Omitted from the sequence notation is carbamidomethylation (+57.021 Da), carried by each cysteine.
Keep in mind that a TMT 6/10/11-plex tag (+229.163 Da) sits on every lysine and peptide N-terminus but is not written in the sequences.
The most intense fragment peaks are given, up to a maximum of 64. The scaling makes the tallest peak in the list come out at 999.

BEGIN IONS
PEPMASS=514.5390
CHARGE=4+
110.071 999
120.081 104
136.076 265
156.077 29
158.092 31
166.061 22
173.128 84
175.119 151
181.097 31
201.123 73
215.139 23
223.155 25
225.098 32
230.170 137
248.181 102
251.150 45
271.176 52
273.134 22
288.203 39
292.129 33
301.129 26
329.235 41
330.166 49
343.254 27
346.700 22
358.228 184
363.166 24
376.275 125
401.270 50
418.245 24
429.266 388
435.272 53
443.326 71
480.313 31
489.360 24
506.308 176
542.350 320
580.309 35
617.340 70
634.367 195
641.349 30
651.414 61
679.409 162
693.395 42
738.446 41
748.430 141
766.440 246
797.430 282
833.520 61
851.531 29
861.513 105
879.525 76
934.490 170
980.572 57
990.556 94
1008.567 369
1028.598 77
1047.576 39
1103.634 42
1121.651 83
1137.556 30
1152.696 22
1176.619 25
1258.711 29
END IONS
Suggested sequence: QALHSLELHYQAFLR (prob. 99%)
Elemental formula: C92[13C]4H148N25[15N]O24; Bond coverage: 14 of 14; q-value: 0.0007; Protein: Plectin (PLEC, Q15149); Residues: 1061-1075; Species: Homo sapiens
What each peak is: 110.071 -> Imm-H, 120.081 -> Imm-F, 136.076 -> Imm-Y, 158.092 -> y1-NH3, 173.128 -> internal SL-CO, 175.119 -> y1, 201.123 -> internal SL, 223.155 -> internal LH-CO, 225.098 -> internal HS, 230.170 -> whole tag, 251.150 -> internal LH, 271.176 -> y2-NH3, 273.134 -> internal HY-CO, 288.203 -> y2, 292.129 -> internal YQ, 301.129 -> internal HY, 330.166 -> internal SLE, 358.228 -> b1, 363.166 -> internal YQA, 401.270 -> a2, 418.245 -> y3-NH3, 429.266 -> b2, 435.272 -> y3, 506.308 -> y4, 542.350 -> b3, 617.340 -> y5-NH3, 634.367 -> y5, 651.414 -> a4, 679.409 -> b4, 738.446 -> a5, 748.430 -> b5-H2O, 766.440 -> b5, 797.430 -> y6, 851.531 -> a6, 861.513 -> b6-H2O, 879.525 -> b6, 934.490 -> y7, 980.572 -> a7, 990.556 -> b7-H2O, 1008.567 -> b7, 1047.576 -> y8, 1103.634 -> b8-H2O, 1121.651 -> b8, 1176.619 -> y9, 1258.711 -> b9

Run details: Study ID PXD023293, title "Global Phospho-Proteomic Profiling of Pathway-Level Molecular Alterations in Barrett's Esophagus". Source species: Homo sapiens. The sample: material: esophageal biopsy; multiplexed: Barrett's esophagus, paired adjacent normal and non-Barrett's control biopsies. Proteolysis was carried out with trypsin. Instrument of acquisition: Q Exactive HF-X. The software merged each recognised isotope cluster into one peak at charge 1.